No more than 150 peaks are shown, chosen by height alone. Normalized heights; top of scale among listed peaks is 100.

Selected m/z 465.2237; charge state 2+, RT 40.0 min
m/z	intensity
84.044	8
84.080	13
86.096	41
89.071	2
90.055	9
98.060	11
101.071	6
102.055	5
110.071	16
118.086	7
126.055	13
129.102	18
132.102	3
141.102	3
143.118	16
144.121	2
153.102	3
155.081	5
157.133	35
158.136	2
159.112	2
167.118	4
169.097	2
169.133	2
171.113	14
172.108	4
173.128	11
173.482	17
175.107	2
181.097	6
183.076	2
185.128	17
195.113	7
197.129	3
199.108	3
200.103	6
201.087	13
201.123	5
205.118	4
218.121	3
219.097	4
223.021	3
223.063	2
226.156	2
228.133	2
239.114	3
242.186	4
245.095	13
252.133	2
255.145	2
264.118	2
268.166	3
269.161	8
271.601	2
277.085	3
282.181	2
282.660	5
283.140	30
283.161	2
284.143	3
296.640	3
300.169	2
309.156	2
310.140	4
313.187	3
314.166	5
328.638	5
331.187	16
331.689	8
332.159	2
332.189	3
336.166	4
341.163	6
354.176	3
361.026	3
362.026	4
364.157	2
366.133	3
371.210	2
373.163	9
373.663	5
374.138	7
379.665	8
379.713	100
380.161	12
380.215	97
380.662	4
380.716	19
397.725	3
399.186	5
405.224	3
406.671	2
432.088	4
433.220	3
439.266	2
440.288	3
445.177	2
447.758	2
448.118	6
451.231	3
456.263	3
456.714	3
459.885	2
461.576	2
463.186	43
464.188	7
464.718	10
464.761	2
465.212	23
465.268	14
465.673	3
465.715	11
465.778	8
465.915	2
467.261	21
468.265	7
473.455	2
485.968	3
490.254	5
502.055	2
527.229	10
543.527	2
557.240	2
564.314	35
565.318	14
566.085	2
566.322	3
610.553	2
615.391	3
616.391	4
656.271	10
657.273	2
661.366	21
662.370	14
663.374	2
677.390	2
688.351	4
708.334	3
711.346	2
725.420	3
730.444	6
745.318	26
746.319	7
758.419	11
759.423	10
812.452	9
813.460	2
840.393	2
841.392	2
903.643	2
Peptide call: ALPGQPM[+15.9949]EA (confident, 99%)
Modifications: oxidation on M7; Chemical formula: C39H64N10O14S; Theoretical neutral mass: 928.4324 Da; Error: +0.5 ppm; Backbone bonds with an ion: 6 of 8; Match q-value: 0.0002; Taxon: Homo sapiens; Order taken from the database: A1-L2, G4-Q5
Explained peaks:
  463.186 y4
  86.096 imm. L/I
  157.133 a2
  564.314 b6
  283.140 int(PGQ)
  745.318 y7
  467.261 b5
  185.128 b2
  565.318 b6 13C
  201.087 y2-H2O
  527.229 int(PGQPM[+15.9949])
  656.271 int(PGQPM[+15.9949]E)
  90.055 y1
  84.044 imm. E-H2O
  464.188 y4 13C
  374.138 int(PM[+15.9949]E)
  746.319 y7 13C
  468.265 b5 13C
  101.071 imm. Q
  102.055 imm. E
  399.186 y4-CH4SO
  167.118 b2-H2O
  219.097 y2
  566.322 b6 13C2
  284.143 int(PGQ) 13C
  366.133 y3
  268.166 int(LPG)
  456.714 precursor-NH3++
  711.346 b7
  445.177 y4-H2O
  657.273 int(PGQPM[+15.9949]E) 13C
  158.136 a2 13C
  439.266 a5
  282.181 b3
  841.392 b8 13C
  840.393 b8
Probably mixed in: KLPTPTSSV (2+, m/z 465.27): y1 118.086, y2 205.118, b2 242.186, b4 440.288, y5 490.254, y7 688.351, b7 725.420, b8 812.452

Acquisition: This one is from Homo sapiens. Recorded for this sample: run type: fraction series; strain: SK-N-MC expressing HLA-A*02:01; material: cells; health: Ewing sarcoma; treatment: interferon gamma; dose: 100 IU/mL; time: 24 h; extract: HLA class I peptides (bb7.2 immunoprecipitation); fraction: 3. The peptides went into the measurement without being digested by a protease. The measurements used Orbitrap Fusion as the mass spectrometer and HCD for fragmentation.